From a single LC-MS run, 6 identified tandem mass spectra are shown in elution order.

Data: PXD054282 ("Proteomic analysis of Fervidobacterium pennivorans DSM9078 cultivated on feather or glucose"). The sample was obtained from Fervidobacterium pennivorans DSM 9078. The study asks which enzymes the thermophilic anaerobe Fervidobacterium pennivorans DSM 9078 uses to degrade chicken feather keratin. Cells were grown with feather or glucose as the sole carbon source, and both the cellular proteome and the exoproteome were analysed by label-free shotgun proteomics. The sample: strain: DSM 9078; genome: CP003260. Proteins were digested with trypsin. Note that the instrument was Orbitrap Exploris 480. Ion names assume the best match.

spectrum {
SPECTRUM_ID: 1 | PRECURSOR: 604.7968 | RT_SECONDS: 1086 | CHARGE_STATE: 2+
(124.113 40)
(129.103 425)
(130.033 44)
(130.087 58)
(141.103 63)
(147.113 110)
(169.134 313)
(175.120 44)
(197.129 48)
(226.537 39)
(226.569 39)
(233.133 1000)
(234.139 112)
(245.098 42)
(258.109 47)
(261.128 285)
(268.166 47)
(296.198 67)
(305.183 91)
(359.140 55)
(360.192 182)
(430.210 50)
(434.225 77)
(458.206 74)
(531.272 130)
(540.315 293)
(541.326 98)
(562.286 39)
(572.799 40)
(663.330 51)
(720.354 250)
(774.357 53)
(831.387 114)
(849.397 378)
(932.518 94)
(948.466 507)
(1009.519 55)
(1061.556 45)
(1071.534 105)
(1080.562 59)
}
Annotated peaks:
| m/z | ion |
|---|---|
| 147.113 | y1 +K |
| 305.183 | y3 +AS |
| 434.225 | y4 +E |
| 562.286 | y5 +Q |
| 663.330 | y6 +T |
| 720.354 | y7 +G |
| 849.397 | y8 +E |
| 948.466 | y9 +V |
| 1061.556 | y10 +I |
| 261.128 | b2 +M(+15.99)I |
| 360.192 | b3 +V |
| 129.103 | y1-H2O |
| 130.087 | y1-NH3 |
| 831.387 | y8-H2O |
| 197.129 | b2-CH4SO |
| 296.198 | b3-CH4SO |
| 233.133 | a2 |
| 572.799 | p-CH4SO++ |
| 258.109 | int. QE |
Peptide call: M(+15.99)IVEGTQEASK
Confidence: 99%
Other possibilities: none found
Calculated monoisotopic mass: 1207.5755 Da
Explained intensity: 67%
Organism: Fervidobacterium pennivorans
Observed mass: 1207.579 Da

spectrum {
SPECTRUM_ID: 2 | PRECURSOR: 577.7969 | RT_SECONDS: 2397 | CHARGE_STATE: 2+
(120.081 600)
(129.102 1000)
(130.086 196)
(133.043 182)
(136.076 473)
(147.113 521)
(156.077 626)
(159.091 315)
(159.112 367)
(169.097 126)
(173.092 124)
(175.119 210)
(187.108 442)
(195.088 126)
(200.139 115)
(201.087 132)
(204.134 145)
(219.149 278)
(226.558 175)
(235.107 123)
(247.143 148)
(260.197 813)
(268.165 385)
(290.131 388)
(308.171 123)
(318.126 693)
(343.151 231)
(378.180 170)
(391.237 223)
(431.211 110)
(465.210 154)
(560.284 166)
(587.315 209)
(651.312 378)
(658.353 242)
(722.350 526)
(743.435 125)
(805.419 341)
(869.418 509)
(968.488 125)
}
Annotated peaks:
| m/z | ion |
|---|---|
| 147.113 | y1 +K |
| 204.134 | y2 +G |
| 651.312 | y7 |
| 722.350 | y8 +A |
| 869.418 | y9 +F |
| 968.488 | y10 +V |
| 187.108 | b2 +VS |
| 129.102 | y1-H2O |
| 130.086 | y1-NH3 |
| 587.315 | y7-CH4SO |
| 658.353 | y8-CH4SO |
| 805.419 | y9-CH4SO |
| 169.097 | b2-H2O |
| 268.165 | b3-H2O |
| 159.112 | a2 |
| 120.081 | F immonium |
Peptide call: VSVFAGM(+15.99)SGVGK
Confidence: 99%
Other possibilities: none found
Calculated monoisotopic mass: 1153.5801 Da
Explained intensity: 50%
Organism: Fervidobacterium pennivorans
Observed mass: 1153.579 Da

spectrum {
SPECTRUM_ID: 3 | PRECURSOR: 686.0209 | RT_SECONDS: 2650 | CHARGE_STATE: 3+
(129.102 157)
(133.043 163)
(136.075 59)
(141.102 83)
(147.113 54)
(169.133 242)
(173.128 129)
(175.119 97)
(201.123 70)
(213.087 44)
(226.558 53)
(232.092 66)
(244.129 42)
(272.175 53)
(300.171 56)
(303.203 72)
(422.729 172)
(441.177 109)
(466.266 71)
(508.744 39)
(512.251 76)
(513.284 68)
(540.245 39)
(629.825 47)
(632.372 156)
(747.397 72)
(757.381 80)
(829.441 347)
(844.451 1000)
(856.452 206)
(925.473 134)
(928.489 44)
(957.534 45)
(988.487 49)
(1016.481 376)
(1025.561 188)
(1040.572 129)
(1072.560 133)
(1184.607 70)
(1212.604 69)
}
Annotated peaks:
| m/z | ion |
|---|---|
| 175.119 | y1 +R |
| 632.372 | y5 |
| 747.397 | y6 +D |
| 844.451 | y7 +P |
| 422.729 | y7++ |
| 1040.572 | y9 +PV |
| 201.123 | b2 +SL |
| 757.381 | b7 |
| 856.452 | b8 +V |
| 1016.481 | b9 +C(+57.02) |
| 508.744 | b9++ |
| 1212.604 | b11 +PV |
| 173.128 | a2 |
| 988.487 | a9 |
| 1184.607 | a11 |
| 213.087 | int. PD |
| 133.043 | C(cam) immonium |
Peptide call: SLDVRGEVC(+57.02)PVPDVETKR
Confidence: 90%
Other possibilities: none found
Calculated monoisotopic mass: 2055.0419 Da
Explained intensity: 57%
Organism: Fervidobacterium pennivorans
Observed mass: 2055.041 Da

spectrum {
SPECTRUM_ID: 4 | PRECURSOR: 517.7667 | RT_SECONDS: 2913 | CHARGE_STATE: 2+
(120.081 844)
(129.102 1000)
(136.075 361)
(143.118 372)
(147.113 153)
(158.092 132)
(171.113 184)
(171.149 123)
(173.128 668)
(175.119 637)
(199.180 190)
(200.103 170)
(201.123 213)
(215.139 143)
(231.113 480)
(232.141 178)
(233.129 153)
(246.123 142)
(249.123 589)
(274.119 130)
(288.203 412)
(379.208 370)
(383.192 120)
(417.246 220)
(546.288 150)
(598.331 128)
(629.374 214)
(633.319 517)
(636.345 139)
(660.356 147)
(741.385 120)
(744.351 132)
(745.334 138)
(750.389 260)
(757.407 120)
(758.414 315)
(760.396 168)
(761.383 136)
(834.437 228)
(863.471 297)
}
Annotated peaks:
| m/z | ion |
|---|---|
| 175.119 | y1 +R |
| 288.203 | y2 +L |
| 629.374 | y5 +NNI |
| 758.414 | y6 +E |
| 158.092 | y1-NH3 |
| 741.385 | y6-NH3 |
| 249.123 | a2 |
| 120.081 | F immonium |
Peptide call: EFENNILR
Confidence: 98%
Other possibilities: none found
Calculated monoisotopic mass: 1033.5193 Da
Explained intensity: 29%
Organism: Fervidobacterium pennivorans
Observed mass: 1033.519 Da

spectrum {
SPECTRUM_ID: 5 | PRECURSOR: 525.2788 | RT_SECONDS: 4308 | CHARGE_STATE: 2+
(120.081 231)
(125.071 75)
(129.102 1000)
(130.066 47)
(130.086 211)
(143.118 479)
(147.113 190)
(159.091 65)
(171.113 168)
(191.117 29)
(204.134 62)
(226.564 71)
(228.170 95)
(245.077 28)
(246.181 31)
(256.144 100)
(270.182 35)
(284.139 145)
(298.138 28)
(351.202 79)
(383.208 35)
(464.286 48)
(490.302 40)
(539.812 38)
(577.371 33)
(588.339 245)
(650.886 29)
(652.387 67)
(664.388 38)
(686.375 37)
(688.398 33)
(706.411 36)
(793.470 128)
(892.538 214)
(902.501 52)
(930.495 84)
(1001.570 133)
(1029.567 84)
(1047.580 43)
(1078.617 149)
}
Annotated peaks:
| m/z | ion |
|---|---|
| 147.113 | y1 +K |
| 204.134 | y2 +G |
| 351.202 | y3 +F |
| 464.286 | y4 +L |
| 577.371 | y5 +I |
| 706.411 | y6 +E |
| 245.077 | b2 +ED |
| 129.102 | y1-H2O |
| 130.086 | y1-NH3 |
| 688.398 | y6-H2O |
| 902.501 | y8-H2O |
| 120.081 | F immonium |
Peptide call: EDVEILFGK
Confidence: 99%
Other possibilities: none found
Calculated monoisotopic mass: 1048.5441 Da
Explained intensity: 42%
Organism: Fervidobacterium pennivorans
Observed mass: 1048.543 Da

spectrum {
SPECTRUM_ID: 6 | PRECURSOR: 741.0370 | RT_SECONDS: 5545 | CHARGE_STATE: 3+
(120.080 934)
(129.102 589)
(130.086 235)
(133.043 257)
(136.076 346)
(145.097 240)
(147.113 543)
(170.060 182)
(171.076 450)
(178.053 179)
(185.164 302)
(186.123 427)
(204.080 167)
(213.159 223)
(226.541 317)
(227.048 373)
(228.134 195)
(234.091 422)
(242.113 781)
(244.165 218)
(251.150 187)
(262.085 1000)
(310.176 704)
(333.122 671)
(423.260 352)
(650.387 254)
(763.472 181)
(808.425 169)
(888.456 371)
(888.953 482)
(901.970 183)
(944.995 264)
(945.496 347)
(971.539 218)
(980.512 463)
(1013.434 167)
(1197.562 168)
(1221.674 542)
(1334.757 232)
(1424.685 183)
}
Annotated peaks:
| m/z | ion |
|---|---|
| 147.113 | y1 +K |
| 310.176 | y2 +Y |
| 423.260 | y3 +L |
| 650.387 | y5 +NI |
| 763.472 | y6 +L |
| 1221.674 | y10 |
| 1334.757 | y11 +L |
| 888.456 | y15++ |
| 944.995 | y16++ +I |
| 980.512 | y17++ +A |
| 262.085 | b2 +TC(+57.02) |
| 333.122 | b3 +A |
| 129.102 | y1-H2O |
| 130.086 | y1-NH3 |
| 234.091 | a2 |
| 228.134 | int. LN |
| 251.150 | int. HL |
| 133.043 | C(cam) immonium |
| 136.076 | Y immonium |
| 888.953 | y15++ iso1 |
| 945.496 | y16++ iso1 |
Peptide call: TC(+57.02)AIC(+57.02)GSHLSEELLNILYK
Confidence: 99%
Other possibilities: none found
Calculated monoisotopic mass: 2220.0919 Da
Explained intensity: 59%
Organism: Fervidobacterium pennivorans
Observed mass: 2220.089 Da